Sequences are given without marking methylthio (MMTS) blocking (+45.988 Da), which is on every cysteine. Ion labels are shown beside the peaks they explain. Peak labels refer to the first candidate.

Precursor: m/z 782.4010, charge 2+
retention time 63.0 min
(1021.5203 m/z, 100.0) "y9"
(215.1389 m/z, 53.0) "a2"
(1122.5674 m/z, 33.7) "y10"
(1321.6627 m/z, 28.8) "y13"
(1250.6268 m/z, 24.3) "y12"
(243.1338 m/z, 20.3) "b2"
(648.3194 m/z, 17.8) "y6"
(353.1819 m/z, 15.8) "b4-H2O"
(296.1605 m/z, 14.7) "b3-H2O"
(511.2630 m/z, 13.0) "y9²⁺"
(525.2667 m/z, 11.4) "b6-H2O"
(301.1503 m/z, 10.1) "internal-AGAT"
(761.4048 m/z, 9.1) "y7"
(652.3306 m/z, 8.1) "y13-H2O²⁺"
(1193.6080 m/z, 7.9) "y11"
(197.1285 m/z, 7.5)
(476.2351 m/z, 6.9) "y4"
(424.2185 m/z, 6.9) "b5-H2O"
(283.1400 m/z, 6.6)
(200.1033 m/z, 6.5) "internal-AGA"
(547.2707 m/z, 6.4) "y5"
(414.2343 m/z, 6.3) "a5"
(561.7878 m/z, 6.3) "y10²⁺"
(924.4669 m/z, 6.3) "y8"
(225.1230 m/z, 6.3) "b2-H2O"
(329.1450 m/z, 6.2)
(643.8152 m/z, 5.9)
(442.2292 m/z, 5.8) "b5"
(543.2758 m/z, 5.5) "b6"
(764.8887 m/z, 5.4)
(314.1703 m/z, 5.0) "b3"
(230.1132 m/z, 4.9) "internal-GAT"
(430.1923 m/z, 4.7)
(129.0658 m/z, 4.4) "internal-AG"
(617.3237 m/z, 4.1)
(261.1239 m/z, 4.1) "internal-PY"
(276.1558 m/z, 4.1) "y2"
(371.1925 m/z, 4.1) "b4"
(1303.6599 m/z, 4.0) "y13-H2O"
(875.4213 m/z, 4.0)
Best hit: EIAGATPYITAAEEK - 99%
Theoretical neutral mass: 1562.7828 Da
Share of listed intensity explained: 91%
Source protein: MICOS complex subunit Mic60 (Immt, Q3KR86)
Protein positions: 268-282
Observed mass: 1562.787 Da
Residues the ladder does not order: E1-I2, A12-E13, E14-K15

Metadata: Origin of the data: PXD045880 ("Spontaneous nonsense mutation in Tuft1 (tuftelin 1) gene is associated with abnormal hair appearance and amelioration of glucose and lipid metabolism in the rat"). Biological source: Rattus norvegicus. The protease here was trypsin. Instrument: Orbitrap Exploris 480; fragmentation: HCD.